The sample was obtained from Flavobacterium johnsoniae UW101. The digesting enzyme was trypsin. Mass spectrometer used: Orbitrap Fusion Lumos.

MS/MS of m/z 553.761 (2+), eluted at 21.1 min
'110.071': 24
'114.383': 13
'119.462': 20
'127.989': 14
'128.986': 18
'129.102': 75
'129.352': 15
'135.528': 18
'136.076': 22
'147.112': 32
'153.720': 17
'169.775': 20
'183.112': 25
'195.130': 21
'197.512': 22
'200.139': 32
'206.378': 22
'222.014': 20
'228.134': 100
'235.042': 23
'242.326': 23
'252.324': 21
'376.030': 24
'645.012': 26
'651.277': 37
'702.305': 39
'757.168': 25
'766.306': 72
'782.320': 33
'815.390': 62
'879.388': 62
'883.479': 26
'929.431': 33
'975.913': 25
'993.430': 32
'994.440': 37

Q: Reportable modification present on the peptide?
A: Affirmative: oxidation on M6.

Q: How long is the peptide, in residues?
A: Its length is 9 residues.

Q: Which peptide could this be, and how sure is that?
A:
- INIDNM[Oxidation]NEK, probability 99%

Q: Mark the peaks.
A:
228.134	b2
129.102	y1-H2O
766.306	y6
879.388	y7
815.390	y7-CH4SO
702.305	y6-CH4SO
651.277	y5
994.440	y8 iso1
929.431	y8-CH4SO
147.112	y1
200.139	a2
993.430	y8

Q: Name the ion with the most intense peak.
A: That peak, m/z 228.134, is b2: the first 2 residues (IN), charge 1+.

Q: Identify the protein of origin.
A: Adhesin domain-containing protein (Fjoh_2750, A5FGA4), residues 264 to 272.

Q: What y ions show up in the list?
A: y1, y5, y6, y7 and y8.

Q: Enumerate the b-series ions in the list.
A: b2.